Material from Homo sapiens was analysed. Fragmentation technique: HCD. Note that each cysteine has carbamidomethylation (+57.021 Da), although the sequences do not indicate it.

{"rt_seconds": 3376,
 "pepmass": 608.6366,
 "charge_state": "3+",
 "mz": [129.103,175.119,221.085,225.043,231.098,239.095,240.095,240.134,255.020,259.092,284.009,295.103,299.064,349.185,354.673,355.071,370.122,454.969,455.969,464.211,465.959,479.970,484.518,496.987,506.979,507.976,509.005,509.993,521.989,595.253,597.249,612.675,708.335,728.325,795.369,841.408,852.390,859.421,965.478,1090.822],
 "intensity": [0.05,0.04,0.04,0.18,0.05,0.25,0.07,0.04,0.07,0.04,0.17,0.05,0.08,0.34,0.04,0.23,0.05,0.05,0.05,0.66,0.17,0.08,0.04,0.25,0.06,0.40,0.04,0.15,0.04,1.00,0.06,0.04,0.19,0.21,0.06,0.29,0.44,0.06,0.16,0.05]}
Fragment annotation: [(175.12, "y1+"), (349.19, "y3+"), (464.21, "y4+"), (595.25, "y5+"), (708.34, "y6+"), (354.67, "y6++"), (795.37, "y7+"), (852.39, "y8+"), (965.48, "y9+"), (259.09, "b2+"), (859.42, "b7+"), (370.12, "b3-H2O+"), (728.33, "b6-H2O+"), (841.41, "b7-H2O+"), (231.10, "a2+")]
Peptide: EEEMKVLLGSLMDSSR (near certain, 99%)
Modifications: none
Precursor mass error: +4.1 ppm
Share of listed intensity explained: 57%
Bonds covered: 9 of 15
Protein: Uncharacterized protein C19orf44 (C19orf44, Q9H6X5)
Neutral mass: 1822.888 Da